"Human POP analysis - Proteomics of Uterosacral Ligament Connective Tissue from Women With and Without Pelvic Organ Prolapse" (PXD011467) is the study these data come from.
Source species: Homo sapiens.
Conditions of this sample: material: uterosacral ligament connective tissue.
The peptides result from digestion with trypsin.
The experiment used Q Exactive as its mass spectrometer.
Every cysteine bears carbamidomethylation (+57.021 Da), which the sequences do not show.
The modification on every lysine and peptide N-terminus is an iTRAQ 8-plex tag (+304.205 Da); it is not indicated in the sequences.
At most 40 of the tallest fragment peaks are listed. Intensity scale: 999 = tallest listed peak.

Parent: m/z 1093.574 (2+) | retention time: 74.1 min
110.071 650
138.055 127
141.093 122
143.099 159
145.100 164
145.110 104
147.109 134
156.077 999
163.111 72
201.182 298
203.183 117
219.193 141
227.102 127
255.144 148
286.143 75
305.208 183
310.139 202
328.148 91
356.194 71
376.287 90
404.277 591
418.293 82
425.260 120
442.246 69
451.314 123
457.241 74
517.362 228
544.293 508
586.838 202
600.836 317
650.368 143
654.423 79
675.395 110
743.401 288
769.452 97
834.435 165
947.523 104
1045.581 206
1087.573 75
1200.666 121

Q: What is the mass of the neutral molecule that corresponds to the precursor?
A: The calculation (m/z − 1.00728) × 2 returns 2185.133 Da.

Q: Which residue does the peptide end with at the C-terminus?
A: The residue is histidine (H).

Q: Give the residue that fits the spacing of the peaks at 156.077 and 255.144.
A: The match is valine (V): gap 99.067, residue mass 99.068.

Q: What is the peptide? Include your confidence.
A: VIHDNFGIVEGLMTTVH (secure)

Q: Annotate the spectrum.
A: 110.071: immonium H, 156.077: y(1), 255.144: y(2), 356.194: y(3), 376.287: a(1), 404.277: b(1), 457.241: y(4), 517.362: b(2), 600.836: b(8)++, 650.368: b(9)++, 654.423: b(3), 743.401: b(11)++, 769.452: b(4), 1087.573: b(7), 1200.666: b(8)

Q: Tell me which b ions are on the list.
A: b1, b2, b3, b4, b7, b8, b9 and b11.